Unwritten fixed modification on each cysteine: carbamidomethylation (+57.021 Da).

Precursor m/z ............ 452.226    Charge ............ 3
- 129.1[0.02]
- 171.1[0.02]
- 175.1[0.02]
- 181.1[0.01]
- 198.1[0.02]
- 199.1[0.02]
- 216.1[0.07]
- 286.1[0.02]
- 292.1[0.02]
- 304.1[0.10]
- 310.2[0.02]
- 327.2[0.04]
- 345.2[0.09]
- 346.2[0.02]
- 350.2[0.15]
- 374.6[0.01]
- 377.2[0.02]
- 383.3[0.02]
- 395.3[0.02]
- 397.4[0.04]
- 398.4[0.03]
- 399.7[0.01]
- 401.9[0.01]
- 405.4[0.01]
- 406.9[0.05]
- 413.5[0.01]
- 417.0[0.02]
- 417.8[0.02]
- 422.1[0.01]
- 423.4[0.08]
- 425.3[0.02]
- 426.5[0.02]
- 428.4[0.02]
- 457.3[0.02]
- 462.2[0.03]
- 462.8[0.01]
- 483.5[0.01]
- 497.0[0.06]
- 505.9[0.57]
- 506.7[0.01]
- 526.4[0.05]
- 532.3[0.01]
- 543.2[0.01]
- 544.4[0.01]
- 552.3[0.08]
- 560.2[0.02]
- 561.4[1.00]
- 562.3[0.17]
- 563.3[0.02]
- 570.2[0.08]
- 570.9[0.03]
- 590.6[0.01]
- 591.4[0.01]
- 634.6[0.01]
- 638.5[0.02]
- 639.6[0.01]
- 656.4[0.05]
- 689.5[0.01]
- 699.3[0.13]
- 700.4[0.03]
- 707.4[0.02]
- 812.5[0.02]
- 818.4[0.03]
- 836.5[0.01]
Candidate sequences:
  SKEPTIHEEER (0.99)
PTMs: none; Chemical formula: C56H91N17O22; Intensity explained: 72%; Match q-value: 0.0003
Peak labels: 304.1 is y2 | 562.3 is y4 | 699.3 is y5 | 350.2 is y5++ | 406.9 is y6++ | 505.9 is y8++ | 570.2 is y9++ | 216.1 is b2 | 345.2 is b3 | 656.4 is b6 | 397.4 is b7++ | 462.2 is b8++ | 561.4 is y9-H2O++ | 327.2 is b3-H2O | 563.3 is y4 isotope | 700.4 is y5 isotope

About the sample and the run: The study's record names Mus musculus and Rattus norvegicus. Experimental condition: material: brain membrane fraction; treatment: affinity purification with anti-CAC1E; method: Orbitrap Elite, CID top10. Enzyme: trypsin. Peptides were fragmented with CID. Low-resolution MS/MS; allow 0.5 m/z on fragment masses.